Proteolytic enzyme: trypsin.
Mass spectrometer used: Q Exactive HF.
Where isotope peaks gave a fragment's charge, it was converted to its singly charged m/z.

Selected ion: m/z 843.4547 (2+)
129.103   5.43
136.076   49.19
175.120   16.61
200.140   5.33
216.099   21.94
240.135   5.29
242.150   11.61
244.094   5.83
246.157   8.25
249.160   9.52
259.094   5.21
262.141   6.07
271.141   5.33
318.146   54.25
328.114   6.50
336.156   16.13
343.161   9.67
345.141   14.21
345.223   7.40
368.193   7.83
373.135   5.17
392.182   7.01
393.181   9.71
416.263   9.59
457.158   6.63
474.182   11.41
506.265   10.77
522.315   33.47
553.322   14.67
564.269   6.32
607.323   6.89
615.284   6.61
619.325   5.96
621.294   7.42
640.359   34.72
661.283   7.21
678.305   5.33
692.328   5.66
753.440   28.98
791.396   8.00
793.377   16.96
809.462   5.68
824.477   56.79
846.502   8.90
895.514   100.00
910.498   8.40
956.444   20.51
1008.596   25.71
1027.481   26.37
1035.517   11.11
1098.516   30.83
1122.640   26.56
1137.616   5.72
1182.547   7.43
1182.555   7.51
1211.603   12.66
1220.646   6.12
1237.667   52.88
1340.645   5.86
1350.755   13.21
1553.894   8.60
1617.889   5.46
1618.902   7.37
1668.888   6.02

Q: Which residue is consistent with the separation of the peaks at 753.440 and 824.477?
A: Measured gap 71.037 versus residue mass 71.037: a match to alanine (A).

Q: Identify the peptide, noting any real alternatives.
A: ATYIDNLAALSHAVAR, 0.99

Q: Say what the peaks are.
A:
immonium Y 136.08
y1 175.12
int AVA 242.15
y2 246.16
b3-H2O 318.15
b3 336.16
int IDN 343.16
y3 345.22
int YID 392.18
y4 416.26
y5 553.32
b5 564.27
y6 640.36
b6-NH3 661.28
b6 678.31
y7 753.44
b7 791.40
y8 824.48
y9 895.51
y10 1008.60
y11 1122.64
y12-NH3 1220.65
y12 1237.67
y13 1350.76

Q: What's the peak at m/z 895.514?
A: Peak m/z 895.514 -> y9: the last 9 residues (AALSHAVAR), charge 1+.